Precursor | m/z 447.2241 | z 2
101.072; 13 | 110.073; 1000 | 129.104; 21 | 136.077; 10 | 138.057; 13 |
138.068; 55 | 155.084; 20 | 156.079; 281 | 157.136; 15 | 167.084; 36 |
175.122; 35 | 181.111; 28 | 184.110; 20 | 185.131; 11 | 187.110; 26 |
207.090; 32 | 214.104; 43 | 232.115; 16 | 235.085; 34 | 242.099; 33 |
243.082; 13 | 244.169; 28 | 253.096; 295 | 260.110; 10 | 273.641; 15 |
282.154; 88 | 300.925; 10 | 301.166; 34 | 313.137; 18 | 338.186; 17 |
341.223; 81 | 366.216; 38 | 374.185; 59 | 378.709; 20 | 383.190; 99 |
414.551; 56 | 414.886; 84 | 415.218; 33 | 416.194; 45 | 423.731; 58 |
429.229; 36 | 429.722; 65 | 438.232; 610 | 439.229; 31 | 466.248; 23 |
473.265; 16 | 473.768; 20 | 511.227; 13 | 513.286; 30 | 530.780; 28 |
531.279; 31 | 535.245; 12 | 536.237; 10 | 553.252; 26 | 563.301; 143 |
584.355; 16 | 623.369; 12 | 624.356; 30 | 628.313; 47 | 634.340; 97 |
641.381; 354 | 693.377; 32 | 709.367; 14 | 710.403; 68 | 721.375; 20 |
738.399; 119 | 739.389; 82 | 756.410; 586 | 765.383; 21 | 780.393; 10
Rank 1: QMAPQYR
Confidence: high
Theoretical neutral mass: 892.4225 Da | Precursor mass error: +12.4 ppm | From protein: dextransucrase (KIJ07_01180, A0ABS7V231) | Species: Leuconostoc gelidum | Termini: one end was not made by the enzyme
Fragment matches:
- y1, 175.122
- y2, 338.186
- y3, 466.248
- y4, 563.301
- y4 2+, 282.154
- y5, 634.340
- y6, 765.383
- y6 2+, 383.190
- b2, 260.110
- y4-NH3 2+, 273.641
- b2-H2O, 242.099
- b2-NH3, 243.082
- b3-H2O, 313.137
- a1, 101.072
- a2, 232.115
- immonium Y, 136.077

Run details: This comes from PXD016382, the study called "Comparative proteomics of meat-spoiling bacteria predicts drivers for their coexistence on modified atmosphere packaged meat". Conditions of this sample: material: bacterial cells; medium: meat simulation medium; time: exponential growth phase. Proteolysis: trypsin. Which instrument and fragmentation? Q Exactive HF-X and HCD.